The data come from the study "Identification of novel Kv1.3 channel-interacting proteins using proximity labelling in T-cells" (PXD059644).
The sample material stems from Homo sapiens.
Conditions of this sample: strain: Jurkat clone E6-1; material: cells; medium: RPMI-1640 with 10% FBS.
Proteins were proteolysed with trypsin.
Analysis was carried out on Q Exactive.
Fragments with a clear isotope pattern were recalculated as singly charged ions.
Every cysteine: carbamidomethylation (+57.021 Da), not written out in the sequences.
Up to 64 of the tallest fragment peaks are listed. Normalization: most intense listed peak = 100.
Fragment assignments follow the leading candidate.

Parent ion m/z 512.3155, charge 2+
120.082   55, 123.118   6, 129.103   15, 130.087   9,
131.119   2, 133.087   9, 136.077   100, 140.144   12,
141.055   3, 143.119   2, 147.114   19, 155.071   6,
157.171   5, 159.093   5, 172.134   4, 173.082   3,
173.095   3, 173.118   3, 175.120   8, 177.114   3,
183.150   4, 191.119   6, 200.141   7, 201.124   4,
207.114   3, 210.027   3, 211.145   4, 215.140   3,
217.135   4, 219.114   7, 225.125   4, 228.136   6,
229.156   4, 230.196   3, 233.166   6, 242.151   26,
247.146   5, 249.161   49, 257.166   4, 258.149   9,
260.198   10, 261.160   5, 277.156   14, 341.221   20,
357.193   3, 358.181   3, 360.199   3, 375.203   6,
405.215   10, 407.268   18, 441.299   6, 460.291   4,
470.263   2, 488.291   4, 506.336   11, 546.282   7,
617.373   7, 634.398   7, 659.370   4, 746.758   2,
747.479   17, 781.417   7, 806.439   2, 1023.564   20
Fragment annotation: 147.114 y1 | 260.198 y2 | 407.268 y3 | 506.336 y4 | 634.398 y5 | 747.479 y6 | 277.156 b2 | 617.373 b5 | 129.103 y1-H2O | 130.087 y1-NH3 | 249.161 a2 | 200.141 internal-QV-CO | 228.136 internal-QV | 233.166 internal-FL-CO | 242.151 internal-IQ | 247.146 internal-VF | 261.160 internal-FL | 341.221 internal-IQV | 375.203 internal-QVF | 405.215 internal-YIQ | 488.291 internal-IQVF | 120.082 F immonium | 136.077 Y immonium
Proposed sequence: LYIQVFLK, 99%
PTMs: none | Formula: C52H82N10O11 | Calculated mass: 1022.6165 Da | Error: -0.0 ppm | Share of listed intensity explained: 68% | Cleavages seen: 6 of 7 | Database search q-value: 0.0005 | Species: Homo sapiens | Observed mass: 1022.616 Da